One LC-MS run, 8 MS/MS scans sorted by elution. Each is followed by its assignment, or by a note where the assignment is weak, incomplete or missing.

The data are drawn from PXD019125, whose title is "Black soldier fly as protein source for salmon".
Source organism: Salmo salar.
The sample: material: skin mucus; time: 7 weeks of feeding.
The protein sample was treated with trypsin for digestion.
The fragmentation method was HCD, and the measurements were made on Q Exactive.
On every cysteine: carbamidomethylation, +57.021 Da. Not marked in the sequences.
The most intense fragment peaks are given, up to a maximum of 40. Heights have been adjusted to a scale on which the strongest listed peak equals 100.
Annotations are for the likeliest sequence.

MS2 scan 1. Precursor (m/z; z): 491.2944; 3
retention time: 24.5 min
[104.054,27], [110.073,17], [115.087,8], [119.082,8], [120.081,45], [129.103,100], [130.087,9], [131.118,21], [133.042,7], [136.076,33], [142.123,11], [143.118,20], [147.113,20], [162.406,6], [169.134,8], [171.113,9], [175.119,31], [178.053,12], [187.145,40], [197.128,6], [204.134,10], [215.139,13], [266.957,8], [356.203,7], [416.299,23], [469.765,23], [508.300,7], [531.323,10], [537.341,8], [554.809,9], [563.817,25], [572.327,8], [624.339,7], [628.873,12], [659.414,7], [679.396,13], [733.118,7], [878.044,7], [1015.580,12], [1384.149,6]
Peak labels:
- y1, 175.119
- y3, 416.299
- y4, 531.323
- y5, 659.414
- y8, 1015.580
- y8²⁺, 508.300
- y9²⁺, 572.327
- y10²⁺, 628.873
- y11²⁺, 679.396
- b2, 215.139
- y9-NH3²⁺, 563.817
- b2-H2O, 197.128
- a2, 187.145
Putative peptide: LTLQENIKDKLR picked at isotope +1
Posterior probability: 99%

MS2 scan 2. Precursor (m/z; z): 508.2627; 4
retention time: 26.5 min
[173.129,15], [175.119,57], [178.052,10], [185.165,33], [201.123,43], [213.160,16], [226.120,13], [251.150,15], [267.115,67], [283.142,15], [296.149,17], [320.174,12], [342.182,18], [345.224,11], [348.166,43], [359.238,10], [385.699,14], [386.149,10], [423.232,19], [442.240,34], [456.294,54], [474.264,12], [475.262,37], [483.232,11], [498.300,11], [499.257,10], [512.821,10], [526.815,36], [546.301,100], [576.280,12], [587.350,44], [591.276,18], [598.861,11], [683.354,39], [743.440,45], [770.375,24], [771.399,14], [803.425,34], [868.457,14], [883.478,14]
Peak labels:
- y1, 175.119
- y4, 475.262
- y5, 546.301
- y6, 683.354
- y6²⁺, 342.182
- y7²⁺, 385.699
- y8, 883.478
- y8²⁺, 442.240
- b3-H2O, 348.166
- b5-H2O, 576.280
- a2, 201.123
- HL internal, 251.150
Putative peptide: EVHLDKNYFLSHAQTAR picked at isotope +1
Posterior probability: 90%

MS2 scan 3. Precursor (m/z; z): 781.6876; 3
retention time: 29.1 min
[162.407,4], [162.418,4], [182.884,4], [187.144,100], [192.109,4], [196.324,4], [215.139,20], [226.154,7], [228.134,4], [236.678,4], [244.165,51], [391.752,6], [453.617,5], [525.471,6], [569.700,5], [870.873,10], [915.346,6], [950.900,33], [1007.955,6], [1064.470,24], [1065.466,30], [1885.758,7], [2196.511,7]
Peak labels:
- y2, 244.165
- y15²⁺, 870.873
- y16²⁺, 950.900
- y19²⁺, 1064.470
- b2, 215.139
- y2-H2O, 226.154
- a2, 187.144
- LGG internal, 228.134
Putative peptide: TLGGLCGNYNGDRNDEFTNPK picked at isotope +1
Posterior probability: 60%
Other possibilities: something unlisted, probability 40%

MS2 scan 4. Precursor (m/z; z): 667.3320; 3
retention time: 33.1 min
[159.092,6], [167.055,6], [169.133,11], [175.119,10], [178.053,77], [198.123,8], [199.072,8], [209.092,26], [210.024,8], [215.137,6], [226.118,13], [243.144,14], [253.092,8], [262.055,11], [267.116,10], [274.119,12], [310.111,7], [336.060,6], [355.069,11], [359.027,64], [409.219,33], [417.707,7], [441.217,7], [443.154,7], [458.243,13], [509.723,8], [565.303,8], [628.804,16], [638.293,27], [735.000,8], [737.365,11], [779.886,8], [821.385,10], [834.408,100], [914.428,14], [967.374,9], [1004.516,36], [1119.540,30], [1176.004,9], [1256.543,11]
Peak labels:
- y1, 175.119
- y3, 409.219
- y5, 638.293
- y6, 737.365
- y7, 834.408
- y7²⁺, 417.707
- y9, 1004.516
- y10, 1119.540
- y11²⁺, 628.804
- b2, 243.144
- b2-NH3, 226.118
- HD internal, 253.092
- SW internal, 274.119
- W immonium, 159.092
Putative peptide: NKSWNIHDGLPVNDFSR picked at isotope +1
Posterior probability: 98%

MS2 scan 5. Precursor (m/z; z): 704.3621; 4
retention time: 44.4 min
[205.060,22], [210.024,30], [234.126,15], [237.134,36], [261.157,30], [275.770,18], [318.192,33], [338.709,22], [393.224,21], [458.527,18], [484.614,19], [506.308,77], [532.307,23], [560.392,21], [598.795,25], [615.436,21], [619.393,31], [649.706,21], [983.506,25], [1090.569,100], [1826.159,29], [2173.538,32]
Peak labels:
- y3, 261.157
- y6, 532.307
- y11, 1090.569
- b2, 237.134
- b4, 393.224
- b5, 506.308
- b6, 619.393
- b7²⁺, 338.709
- b3-H2O, 318.192
Putative peptide: HVVGILGGSASDVSEGKEPAGFWSALGGK picked at isotope +2
Posterior probability: 90%

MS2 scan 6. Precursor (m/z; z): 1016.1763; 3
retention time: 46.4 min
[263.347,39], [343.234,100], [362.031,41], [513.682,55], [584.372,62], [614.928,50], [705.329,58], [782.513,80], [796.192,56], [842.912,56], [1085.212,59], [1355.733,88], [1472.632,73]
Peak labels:
- y3, 343.234
- y5, 584.372
- y7, 782.513
- y12, 1355.733
Putative peptide: KNGESWQLNSCTTAICQDGIVVQLPVK picked at isotope +1
Posterior probability: 55%
Other possibilities: something unlisted, probability 45%

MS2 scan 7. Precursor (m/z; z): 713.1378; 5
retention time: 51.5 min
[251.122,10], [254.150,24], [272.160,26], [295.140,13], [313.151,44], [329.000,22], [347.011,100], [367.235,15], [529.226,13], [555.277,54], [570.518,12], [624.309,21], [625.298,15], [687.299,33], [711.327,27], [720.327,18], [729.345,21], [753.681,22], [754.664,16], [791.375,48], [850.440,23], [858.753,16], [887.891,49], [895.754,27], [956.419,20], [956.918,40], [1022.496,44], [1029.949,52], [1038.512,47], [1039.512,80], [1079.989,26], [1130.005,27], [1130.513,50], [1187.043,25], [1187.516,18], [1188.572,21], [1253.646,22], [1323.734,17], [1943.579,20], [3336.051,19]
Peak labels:
- y7, 850.440
- y9, 1022.496
- y15²⁺, 887.891
- y16²⁺, 956.419
- y17²⁺, 1029.949
- y19²⁺, 1130.005
- y19³⁺, 753.681
- y20³⁺, 791.375
- b3, 313.151
- b5, 555.277
- b7, 729.345
- b11, 1188.572
- b3-H2O, 295.140
- b6-H2O, 624.309
- b7-H2O, 711.327
- y16²⁺ 13C, 956.918
- y19²⁺ 13C, 1130.513
Putative peptide: PSQLESSMQSLITVFHCYADKDGDCNTLSKK picked at isotope +2
Posterior probability: 90%

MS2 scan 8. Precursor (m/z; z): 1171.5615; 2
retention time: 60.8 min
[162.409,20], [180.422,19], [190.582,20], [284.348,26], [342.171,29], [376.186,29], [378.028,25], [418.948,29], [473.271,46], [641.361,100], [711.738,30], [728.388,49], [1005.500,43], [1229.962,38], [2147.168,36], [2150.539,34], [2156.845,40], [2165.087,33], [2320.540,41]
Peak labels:
- y5, 473.271
- y7, 641.361
- y8, 728.388
- y10, 1005.500
- b3, 376.186
Putative peptide: FIDVNTLCEMLNYSPAPASAK picked at isotope +1
Posterior probability: 80%
Other possibilities: FIDVN[+0.9840]TLCEMLNYSPAPASAK, probability 5%